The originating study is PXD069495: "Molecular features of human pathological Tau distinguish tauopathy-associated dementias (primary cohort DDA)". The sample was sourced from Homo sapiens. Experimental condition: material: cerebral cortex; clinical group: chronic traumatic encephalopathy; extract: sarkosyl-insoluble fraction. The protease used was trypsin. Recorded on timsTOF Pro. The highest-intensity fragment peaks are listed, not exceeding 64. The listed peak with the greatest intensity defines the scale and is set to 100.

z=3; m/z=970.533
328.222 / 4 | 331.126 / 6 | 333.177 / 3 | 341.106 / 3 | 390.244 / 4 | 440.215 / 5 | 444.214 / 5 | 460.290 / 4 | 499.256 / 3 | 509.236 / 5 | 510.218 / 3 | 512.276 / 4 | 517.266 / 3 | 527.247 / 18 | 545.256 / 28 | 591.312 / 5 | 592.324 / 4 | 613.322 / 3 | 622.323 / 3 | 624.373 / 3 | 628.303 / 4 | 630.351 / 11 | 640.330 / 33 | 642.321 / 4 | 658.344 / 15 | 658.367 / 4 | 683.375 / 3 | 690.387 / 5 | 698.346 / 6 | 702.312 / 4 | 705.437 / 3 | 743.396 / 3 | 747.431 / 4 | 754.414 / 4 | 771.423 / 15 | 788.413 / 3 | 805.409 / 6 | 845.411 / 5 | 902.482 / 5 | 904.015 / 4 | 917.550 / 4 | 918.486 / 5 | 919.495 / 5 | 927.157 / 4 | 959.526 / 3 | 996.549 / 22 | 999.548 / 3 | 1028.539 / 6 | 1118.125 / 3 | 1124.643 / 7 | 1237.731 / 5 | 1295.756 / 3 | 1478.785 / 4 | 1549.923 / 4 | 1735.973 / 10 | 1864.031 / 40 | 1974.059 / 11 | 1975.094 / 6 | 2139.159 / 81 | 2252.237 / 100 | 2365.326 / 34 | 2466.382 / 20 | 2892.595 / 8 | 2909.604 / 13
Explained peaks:
mz,ion
591.312,y5+
690.387,y6+
1124.643,y10+
1237.731,y11+
1549.923,y15+
1735.973,y17+
904.015,y18++
1864.031,y19+
996.549,y20++
2139.159,y21+
2252.237,y22+
2365.326,y23+
2466.382,y24+
444.214,b4+
545.256,b5+
658.344,b6+
771.423,b7+
918.486,b8+
1974.059,y20-H2O+
1975.094,y20-NH3+
1118.125,y22-NH3++
527.247,b5-H2O+
640.330,b6-H2O+
1028.539,b9-H2O+
328.222,int. TIL
331.126,int. SDQ
919.495,b8+ M+1
Candidate: LSDQTILFQGAGEAALGIAHLIVMALEK (0.90)
PTMs: none; Elemental formula: C131H217N33O39S; Calculated monoisotopic mass: 2908.5732 Da; Matched intensity: 75%; Backbone bonds with an ion: 13 of 27; Protein's organism: Homo sapiens